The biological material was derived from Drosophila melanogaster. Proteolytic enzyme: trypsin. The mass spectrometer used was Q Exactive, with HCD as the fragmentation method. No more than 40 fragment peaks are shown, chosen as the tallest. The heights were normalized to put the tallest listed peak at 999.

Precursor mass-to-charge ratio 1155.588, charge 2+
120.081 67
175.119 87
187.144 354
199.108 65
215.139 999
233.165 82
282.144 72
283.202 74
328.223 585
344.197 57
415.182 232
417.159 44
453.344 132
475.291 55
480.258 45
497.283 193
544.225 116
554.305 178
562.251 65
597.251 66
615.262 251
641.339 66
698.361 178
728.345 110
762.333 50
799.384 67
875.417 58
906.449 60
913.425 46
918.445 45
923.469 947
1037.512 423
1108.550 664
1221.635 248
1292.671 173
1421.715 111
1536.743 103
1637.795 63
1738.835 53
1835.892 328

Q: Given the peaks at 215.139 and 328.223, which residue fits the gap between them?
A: Spacing 113.084 -> leucine or isoleucine (L/I), residue mass 113.084.

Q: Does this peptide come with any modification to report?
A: No reportable modification.

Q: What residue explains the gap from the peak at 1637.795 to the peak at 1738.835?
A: The spacing comes out at 101.040. That corresponds to threonine (T), residue mass 101.048.

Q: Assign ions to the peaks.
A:
| m/z | ion |
|---|---|
| 175.119 | y1 +R |
| 497.283 | y4 +PPQ |
| 554.305 | y5 +G |
| 641.339 | y6 +S |
| 698.361 | y7 +G |
| 923.469 | y9 +PQ |
| 1037.512 | y10 +N |
| 1108.550 | y11 +A |
| 1221.635 | y12 +I |
| 1292.671 | y13 +A |
| 1421.715 | y14 +E |
| 1536.743 | y15 +D |
| 1637.795 | y16 +T |
| 1738.835 | y17 +T |
| 1835.892 | y18 +P |
| 918.445 | y18^2 |
| 215.139 | b2 +TL |
| 328.223 | b3 +I |
| 475.291 | b4 +F |
| 480.258 | y4-NH3 |
| 906.449 | y9-NH3 |
| 187.144 | a2 |
| 199.108 | internal PT |
| 415.182 | internal PTTD |
| 417.159 | internal TDEA |
| 544.225 | internal PTTDE |
| 615.262 | internal PTTDEA |
| 120.081 | Imm-F |

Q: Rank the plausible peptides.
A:
#1 TLIFPTTDEAIANPQGSGPPQR, very strong

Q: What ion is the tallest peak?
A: The signal at m/z 215.139 corresponds to b2, namely the first 2 residues (TL), charge 1+.

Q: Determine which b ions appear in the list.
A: b2, b3 and b4.